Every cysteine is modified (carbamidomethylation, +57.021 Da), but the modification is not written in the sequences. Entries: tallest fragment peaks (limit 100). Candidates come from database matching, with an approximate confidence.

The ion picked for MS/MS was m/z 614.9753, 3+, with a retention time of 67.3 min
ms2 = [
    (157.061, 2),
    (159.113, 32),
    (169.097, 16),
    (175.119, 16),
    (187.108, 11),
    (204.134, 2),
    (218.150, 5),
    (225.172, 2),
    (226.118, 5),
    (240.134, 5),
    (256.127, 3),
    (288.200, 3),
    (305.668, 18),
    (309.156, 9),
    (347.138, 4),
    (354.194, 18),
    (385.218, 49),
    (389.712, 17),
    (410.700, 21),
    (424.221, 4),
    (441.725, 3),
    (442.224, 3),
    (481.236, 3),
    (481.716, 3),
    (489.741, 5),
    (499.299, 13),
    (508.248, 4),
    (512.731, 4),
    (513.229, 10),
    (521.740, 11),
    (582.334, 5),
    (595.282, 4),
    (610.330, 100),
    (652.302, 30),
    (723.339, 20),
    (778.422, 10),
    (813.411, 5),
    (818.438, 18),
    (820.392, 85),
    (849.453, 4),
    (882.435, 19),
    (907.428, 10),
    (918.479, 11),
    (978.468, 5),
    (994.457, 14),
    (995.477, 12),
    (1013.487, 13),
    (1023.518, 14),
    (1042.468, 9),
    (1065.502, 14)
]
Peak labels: {"PA internal": 169.097, "y1": 175.119, "y3(2+)": 226.118, "PAA internal": 240.134, "SPA internal": 256.127, "b5(2+)": 305.668, "b6(2+)": 354.194, "b3": 385.218, "b7(2+)": 389.712, "y8(2+)": 410.700, "y4": 508.248, "a5": 582.334, "y5": 595.282, "b5": 610.330, "y6": 652.302, "y7": 723.339, "b7": 778.422, "y8": 820.392, "b8": 849.453, "y9": 907.428, "b9-H2O": 918.479, "y10": 994.457, "b10": 1023.518, "y11": 1065.502}
ID: RLDPQPAASSPAGSGFER (prob. 99%)
Theoretical neutral mass: 1841.9020 Da | Matched intensity: 70% | Backbone bonds with an ion: 13 of 17 | Organism: Pseudomonas aeruginosa

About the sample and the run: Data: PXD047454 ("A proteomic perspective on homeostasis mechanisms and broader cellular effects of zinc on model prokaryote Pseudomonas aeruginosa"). Sample from Pseudomonas aeruginosa PAO1. Proteomic study of how zinc availability affects Pseudomonas aeruginosa, comparing cultures grown in M9 minimal medium with or without 14.2 µM added Zn2+. Strain MPAO1 and a cntM knockout unable to make the zinc-complexing metabolite pseudopaline were used, with biological triplicates analysed by both DDA and DIA. The sample: material: cells; medium: M9 minimal medium; time: 16 h (mid-log phase). Proteolytic enzyme: trypsin. Recorded on Q Exactive.